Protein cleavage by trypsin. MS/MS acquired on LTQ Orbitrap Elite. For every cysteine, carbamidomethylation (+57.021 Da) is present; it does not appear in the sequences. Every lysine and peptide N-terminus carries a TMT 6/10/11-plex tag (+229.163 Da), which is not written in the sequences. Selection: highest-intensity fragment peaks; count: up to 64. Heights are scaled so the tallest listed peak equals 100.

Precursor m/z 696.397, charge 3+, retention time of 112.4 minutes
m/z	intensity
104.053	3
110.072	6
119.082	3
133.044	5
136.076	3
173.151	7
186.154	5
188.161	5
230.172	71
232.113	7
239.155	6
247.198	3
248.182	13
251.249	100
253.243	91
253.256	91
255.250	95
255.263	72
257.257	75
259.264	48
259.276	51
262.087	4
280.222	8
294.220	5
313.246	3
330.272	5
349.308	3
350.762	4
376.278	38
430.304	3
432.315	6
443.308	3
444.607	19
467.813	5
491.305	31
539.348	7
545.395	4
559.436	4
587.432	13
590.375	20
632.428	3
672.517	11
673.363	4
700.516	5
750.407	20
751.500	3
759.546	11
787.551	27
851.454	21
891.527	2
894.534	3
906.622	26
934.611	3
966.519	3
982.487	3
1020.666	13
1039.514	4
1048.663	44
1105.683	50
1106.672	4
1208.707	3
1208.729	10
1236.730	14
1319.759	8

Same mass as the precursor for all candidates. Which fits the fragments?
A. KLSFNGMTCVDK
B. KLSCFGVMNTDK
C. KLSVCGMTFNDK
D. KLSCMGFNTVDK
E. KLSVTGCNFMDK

Best fit: A

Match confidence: 99%
Ion assignments:
* 104.053 = imm M
* 133.044 = imm C(cam)
* 230.172 = intact tag
* 294.220 = b1++
* 350.762 = b2++
* 376.278 = y1
* 467.813 = b4++
* 491.305 = y2
* 559.436 = a1
* 587.432 = b1
* 590.375 = y3
* 672.517 = a2
* 700.516 = b2
* 750.407 = y4
* 787.551 = b3
* 851.454 = y5
* 906.622 = a4
* 934.611 = b4
* 982.487 = y6
* 1020.666 = a5
* 1039.514 = y7
* 1048.663 = b5
* 1105.683 = b6
* 1208.729 = a7
* 1236.730 = b7
* 1319.759 = b8-H2O